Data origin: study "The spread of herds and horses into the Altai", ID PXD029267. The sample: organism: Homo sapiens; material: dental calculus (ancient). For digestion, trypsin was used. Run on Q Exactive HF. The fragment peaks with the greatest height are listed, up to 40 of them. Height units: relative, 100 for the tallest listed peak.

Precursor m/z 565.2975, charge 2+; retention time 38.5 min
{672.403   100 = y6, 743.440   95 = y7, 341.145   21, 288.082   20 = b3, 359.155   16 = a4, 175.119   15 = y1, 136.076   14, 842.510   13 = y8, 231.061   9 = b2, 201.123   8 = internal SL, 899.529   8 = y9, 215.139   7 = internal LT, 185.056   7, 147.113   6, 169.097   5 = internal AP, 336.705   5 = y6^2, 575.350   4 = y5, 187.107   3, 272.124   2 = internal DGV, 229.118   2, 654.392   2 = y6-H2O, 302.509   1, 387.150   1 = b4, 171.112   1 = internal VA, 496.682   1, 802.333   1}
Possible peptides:
1. DDGVAPSLTVR 0.99
Modified residues: none
Monoisotopic mass: 1128.5775 Da
Precursor mass error: +2.6 ppm
Share of listed intensity explained: 85%
Bonds covered: 6 of 10
Precursor neutral mass: 1128.580 Da
Peptide ends: one end was not made by the enzyme